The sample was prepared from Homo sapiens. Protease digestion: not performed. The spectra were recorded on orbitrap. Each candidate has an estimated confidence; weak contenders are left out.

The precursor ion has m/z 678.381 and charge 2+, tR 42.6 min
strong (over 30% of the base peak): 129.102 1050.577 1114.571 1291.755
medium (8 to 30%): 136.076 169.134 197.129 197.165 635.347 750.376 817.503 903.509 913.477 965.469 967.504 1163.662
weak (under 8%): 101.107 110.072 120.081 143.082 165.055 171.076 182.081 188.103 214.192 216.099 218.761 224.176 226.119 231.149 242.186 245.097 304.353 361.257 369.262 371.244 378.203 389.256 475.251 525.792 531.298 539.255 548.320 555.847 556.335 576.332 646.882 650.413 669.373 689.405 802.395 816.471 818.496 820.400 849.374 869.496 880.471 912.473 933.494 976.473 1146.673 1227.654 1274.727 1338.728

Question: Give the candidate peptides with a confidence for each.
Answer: KIFSGRKPM[Oxidation]LY - 99%

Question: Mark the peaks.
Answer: 1114.571 (y9), 1050.577 (y9-CH4SO), 967.504 (y8), 1163.662 (y10-CH4SO), 903.509 (y8-CH4SO), 136.076 (imm. Y), 817.503 (b7), 242.186 (b2), 1227.654 (y10), 101.107 (a1), 120.081 (imm. F), 378.203 (y3-CH4SO), 880.471 (y7), 224.176 (b2-H2O), 539.255 (y4), 389.256 (b3), 182.081 (y1), 689.405 (b6), 371.244 (b3-H2O), 816.471 (y7-CH4SO), 214.192 (a2), 669.373 (precursor-H2O++), 531.298 (b9++), 475.251 (y8-H2O++), 361.257 (a3)

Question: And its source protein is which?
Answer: Carnitine O-palmitoyltransferase 1, liver isoform (CPT1A, P50416), residues 155 to 165.

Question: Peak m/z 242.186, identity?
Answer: m/z 242.186 = b2; the first 2 residues (KI), charge 1+.